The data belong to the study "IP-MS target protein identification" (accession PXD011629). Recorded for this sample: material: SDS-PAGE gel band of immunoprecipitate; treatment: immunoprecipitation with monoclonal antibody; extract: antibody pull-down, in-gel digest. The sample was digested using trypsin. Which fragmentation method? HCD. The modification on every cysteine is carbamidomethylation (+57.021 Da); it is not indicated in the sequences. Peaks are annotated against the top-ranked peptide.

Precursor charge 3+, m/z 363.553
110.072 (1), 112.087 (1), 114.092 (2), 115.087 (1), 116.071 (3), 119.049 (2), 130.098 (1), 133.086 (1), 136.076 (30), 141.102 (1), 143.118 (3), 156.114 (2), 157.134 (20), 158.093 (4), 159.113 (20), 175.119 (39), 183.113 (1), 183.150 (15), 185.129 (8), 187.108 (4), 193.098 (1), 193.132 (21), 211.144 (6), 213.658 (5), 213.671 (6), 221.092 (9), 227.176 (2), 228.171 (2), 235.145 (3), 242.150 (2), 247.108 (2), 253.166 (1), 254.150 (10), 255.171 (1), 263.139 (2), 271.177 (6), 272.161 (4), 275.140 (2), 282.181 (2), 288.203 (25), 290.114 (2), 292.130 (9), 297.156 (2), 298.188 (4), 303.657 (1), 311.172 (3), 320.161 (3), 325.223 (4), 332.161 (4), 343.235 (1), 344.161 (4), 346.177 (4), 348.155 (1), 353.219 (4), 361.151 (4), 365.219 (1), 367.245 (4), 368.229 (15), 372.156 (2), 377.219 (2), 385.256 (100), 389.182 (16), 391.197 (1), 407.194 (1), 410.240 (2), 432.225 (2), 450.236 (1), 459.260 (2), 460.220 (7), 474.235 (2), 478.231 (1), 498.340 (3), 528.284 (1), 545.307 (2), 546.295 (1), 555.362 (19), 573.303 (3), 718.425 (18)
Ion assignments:
ion	m/z
immonium R-NH3	112.087
immonium Y	136.076
a2	157.134
y1-NH3	158.093
int(SV-CO)	159.113
y1	175.119
int(LP-CO)	183.150
b2	185.129
int(SV)	187.108
int(YG-CO)	193.098
y3²⁺	193.132
int(LP)	211.144
int(YG)	221.092
int(VY-CO)	235.145
b3-H2O	254.150
int(VY)	263.139
y2-NH3	271.177
b3	272.161
y2	288.203
int(VYG)	320.161
b4-H2O	353.219
y3-H2O	367.245
y3-NH3	368.229
y3	385.256
int(SVYG)	407.194
y4	498.340
y5	555.362
b6-H2O	573.303
y6	718.425
Suggested sequence: ALSVYGLPIR 99%
Chemical formula: C51H85N13O13
Share of listed intensity explained: 76%
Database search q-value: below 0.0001
Protein's organism: Homo sapiens
Order taken from the database: A1-L2